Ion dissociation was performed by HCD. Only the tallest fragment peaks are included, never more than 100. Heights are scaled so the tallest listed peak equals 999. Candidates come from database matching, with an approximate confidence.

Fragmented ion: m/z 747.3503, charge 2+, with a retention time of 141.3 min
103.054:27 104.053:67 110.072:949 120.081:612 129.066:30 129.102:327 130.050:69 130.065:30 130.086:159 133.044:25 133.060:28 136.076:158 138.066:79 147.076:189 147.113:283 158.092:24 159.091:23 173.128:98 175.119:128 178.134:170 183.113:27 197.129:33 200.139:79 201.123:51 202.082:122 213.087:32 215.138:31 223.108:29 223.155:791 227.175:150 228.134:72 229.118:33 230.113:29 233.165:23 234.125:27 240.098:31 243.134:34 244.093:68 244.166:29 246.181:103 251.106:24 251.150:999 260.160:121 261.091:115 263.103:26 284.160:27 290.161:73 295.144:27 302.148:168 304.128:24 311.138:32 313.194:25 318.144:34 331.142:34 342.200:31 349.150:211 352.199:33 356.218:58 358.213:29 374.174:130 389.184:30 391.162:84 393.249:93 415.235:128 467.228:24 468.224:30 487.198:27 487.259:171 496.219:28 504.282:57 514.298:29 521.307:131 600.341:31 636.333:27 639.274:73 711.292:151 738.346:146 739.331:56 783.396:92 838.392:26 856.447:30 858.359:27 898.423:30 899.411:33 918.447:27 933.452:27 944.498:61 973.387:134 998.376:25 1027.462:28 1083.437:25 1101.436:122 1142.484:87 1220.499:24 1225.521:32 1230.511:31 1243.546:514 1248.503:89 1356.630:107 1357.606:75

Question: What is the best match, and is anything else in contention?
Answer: HLTDEDFDQFVK (prob. 0.99)

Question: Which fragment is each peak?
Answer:
251.150 → b2
110.072 → Imm-H
223.155 → a2
120.081 → Imm-F
1243.546 → y10
129.102 → y1-H2O
147.113 → y1
130.086 → y1-NH3
711.292 → b6
738.346 → precursor-H2O^2+
973.387 → b8
521.307 → y4
1101.436 → b9
1356.630 → y11
246.181 → y2
393.249 → y3
783.396 → y6
1248.503 → b10
1142.484 → y9
391.162 → int(FDQ)
244.093 → int(DQ)
504.282 → y4-NH3
197.129 → int(LT-H2O)
352.199 → b3
1225.521 → y10-H2O
1230.511 → b10-H2O
215.138 → int(LT)
898.423 → y7
1027.462 → y8
487.198 → b8^2+
636.333 → y5
858.359 → b7
263.103 → int(DF)
1083.437 → b9-H2O
467.228 → b4

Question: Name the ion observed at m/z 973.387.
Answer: The peak at m/z 973.387 is b8: the first 8 residues (HLTDEDFD), charge 1+.